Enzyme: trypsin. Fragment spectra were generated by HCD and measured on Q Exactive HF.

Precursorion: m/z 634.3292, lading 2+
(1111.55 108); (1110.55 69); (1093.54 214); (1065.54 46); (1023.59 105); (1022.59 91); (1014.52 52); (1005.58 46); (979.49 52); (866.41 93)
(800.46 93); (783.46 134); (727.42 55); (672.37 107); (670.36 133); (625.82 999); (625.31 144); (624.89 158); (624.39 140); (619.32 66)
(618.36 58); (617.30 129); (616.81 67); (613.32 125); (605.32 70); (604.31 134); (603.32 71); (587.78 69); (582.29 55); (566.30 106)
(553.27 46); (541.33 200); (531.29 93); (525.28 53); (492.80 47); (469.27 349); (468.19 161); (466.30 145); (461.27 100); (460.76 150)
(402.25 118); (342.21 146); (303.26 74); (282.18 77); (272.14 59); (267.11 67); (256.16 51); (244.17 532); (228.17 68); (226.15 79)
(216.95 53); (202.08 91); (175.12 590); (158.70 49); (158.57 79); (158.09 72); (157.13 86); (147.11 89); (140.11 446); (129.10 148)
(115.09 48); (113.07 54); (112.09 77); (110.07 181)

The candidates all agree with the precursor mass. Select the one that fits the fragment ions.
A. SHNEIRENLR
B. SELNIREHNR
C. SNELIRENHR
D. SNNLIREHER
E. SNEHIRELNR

The answer is E. Ion matches (b and y): 7 for A, 3 for B, 4 for C, 3 for D and 10 for E.

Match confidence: 99%
Annotation:
y1 +R	175.12
y3 +LN	402.25
y4 +E	531.29
y6 +IR	800.46
y7²⁺ +H	469.27
b2 +SN	202.08
b4 +EH	468.19
b7 +IRE	866.41
b8 +L	979.49
b9 +N	1093.54
y1-NH3	158.09
y2-NH3	272.14
y5-NH3	670.36
y6-NH3	783.46
y7-NH3²⁺	460.76
y8-NH3²⁺	525.28
y9-NH3²⁺	582.29
a9	1065.54
p-NH3²⁺	625.82
internal-EH	267.11
immonium H	110.07
immonium R-NH3	112.09